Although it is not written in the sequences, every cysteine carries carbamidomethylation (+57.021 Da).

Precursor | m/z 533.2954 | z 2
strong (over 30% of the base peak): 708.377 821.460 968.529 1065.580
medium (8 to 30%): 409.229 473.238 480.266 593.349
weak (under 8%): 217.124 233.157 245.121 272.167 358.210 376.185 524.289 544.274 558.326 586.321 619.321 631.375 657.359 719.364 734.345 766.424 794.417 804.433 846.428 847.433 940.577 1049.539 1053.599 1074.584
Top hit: PFLDLAHPR
ID confidence: secure, 99%
PTMs: none
Formula: C50H76N14O12
Monoisotopic mass: 1064.5767 Da
Protein match: ATP-binding cassette sub-family D member 3 (Abcd3, P55096)
Peak assignments: b3 (358.210), FLD internal (376.185), y3 (409.229), b4 (473.238), y4 (480.266), p-H2O++ (524.289), a5 (558.326), b5 (586.321), y5 (593.349), b6 (657.359), y6 (708.377), a7 (766.424), b7 (794.417), y7-NH3 (804.433), y7 (821.460), y8 (968.529), p (1065.580)

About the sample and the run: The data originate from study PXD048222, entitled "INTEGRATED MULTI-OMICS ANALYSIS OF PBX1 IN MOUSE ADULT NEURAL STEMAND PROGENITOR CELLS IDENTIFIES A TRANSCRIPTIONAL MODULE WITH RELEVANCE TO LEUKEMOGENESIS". The origin of the sample is Mus musculus. The sample was digested using trypsin. The instrument in this experiment was timsTOF Pro 2. These are deconvoluted peaks, so an ion of higher charge, the precursor included, can appear at its 1+ m/z.